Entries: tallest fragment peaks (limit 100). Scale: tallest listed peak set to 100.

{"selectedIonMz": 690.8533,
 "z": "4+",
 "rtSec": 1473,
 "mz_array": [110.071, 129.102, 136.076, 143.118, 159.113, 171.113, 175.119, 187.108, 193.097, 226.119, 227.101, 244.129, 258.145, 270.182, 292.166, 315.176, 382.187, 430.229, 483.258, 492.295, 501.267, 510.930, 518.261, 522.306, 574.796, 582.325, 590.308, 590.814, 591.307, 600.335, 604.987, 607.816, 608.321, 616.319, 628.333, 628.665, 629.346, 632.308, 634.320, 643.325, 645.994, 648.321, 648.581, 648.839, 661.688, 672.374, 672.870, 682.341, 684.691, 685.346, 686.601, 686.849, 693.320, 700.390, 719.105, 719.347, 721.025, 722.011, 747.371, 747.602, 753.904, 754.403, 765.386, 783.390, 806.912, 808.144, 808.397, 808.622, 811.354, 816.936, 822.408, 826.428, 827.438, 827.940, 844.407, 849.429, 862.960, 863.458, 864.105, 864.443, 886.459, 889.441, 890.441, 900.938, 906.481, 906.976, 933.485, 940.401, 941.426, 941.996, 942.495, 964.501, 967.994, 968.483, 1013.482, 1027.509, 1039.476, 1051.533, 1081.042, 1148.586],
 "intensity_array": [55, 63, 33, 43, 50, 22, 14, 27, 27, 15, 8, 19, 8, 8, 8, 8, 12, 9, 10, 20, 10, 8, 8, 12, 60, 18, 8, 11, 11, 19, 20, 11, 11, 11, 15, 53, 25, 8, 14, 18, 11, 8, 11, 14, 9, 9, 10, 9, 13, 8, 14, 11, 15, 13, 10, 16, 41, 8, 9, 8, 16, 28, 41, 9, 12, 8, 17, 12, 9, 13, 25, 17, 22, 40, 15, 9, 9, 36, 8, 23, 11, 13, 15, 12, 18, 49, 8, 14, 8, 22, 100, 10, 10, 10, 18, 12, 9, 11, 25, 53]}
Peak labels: y1 (175.119), y4 (492.295), y5 (629.346), y5²⁺ (315.176), y6 (700.390), y7 (863.458), y8 (964.501), y9 (1051.533), y10 (1148.586), y10²⁺ (574.796), y11²⁺ (643.325), y13²⁺ (765.386), y14²⁺ (822.408), y15²⁺ (886.459), y15³⁺ (591.307), y16²⁺ (967.994), y18²⁺ (1081.042), y18³⁺ (721.025), y22³⁺ (864.105), b2 (171.113), b5 (501.267), b6 (600.335), b8 (826.428), b11²⁺ (616.319), b14²⁺ (806.912), y11-H2O²⁺ (634.320), b5-H2O (483.258), b6-H2O (582.325), b16-NH3²⁺ (890.441), a2 (143.118), a3 (258.145), precursor-NH3⁴⁺ (686.601), SV-CO internal (159.113), SV internal (187.108), PE internal (227.101), DK internal (244.129), YK internal (292.166), PFH internal (382.187), VDKS internal (430.229), PEYK internal (518.261), PEYKN internal (632.308), immonium H (110.071), immonium Y (136.076), precursor-NH3⁴⁺ 13C (686.849)
Best candidate: AVDKSVPEYKNPFHPSTYAHFVAR (high, 99%)
Modifications: none; Formula: C128H186N34O35; Backbone bonds with an ion: 16 of 23; Precursor neutral mass: 2759.384 Da; Residues the ladder does not order: A1-V2, D3-S5, P7-E8, P12-F13, F21-A23

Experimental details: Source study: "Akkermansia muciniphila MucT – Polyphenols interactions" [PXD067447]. The sample under study is from Akkermansia muciniphila ATCC BAA-835. Conditions of this sample: strain: MucT (ATCC BAA-835); material: cells; medium: basal medium; treatment: vehicle control; time: 12 h. The peptides come from proteins digested with trypsin. The instrument was Orbitrap Exploris 480, and the fragmentation method was HCD.